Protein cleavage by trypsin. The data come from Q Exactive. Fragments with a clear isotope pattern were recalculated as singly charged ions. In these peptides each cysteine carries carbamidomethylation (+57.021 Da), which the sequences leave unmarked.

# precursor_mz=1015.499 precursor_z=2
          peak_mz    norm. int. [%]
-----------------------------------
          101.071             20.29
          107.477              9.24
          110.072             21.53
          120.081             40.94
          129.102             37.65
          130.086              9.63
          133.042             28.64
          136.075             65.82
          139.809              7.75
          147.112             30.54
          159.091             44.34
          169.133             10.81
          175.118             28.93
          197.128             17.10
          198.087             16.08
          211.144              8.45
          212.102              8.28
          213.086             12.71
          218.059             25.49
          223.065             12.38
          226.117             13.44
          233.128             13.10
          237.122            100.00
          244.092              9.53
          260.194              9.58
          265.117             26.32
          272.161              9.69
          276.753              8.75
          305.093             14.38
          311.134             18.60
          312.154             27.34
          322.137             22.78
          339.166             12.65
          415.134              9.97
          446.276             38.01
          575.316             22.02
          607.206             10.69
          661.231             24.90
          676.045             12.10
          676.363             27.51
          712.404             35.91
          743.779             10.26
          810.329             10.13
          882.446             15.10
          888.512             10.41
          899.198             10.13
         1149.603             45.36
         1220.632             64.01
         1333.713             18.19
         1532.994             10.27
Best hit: TYGCGSAIASSSLVTEWLK, high, 99%
Molecular formula: C89H140N22O30S
Calculated monoisotopic mass: 2028.9826 Da
Share of listed intensity explained: 58%
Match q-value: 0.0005
Measured neutral mass: 2028.983 Da
Residues whose order the peaks leave open: T1-Y2, C4-A7, L13-V14
Labelled peaks:
  129.102 y(1)-H2O
  130.086 y(1)-NH3
  133.042 imm C(cam)
  136.075 imm Y
  147.112 y(1)
  159.091 imm W
  218.059 internal GC
  237.122 a(2)
  260.194 y(2)
  265.117 b(2)
  272.161 internal SAI
  322.137 b(3)
  446.276 y(3)
  575.316 y(4)
  676.363 y(5)
  810.329 b(8)
  888.512 y(7)
  1149.603 y(10)
  1220.632 y(11)
  1333.713 y(12)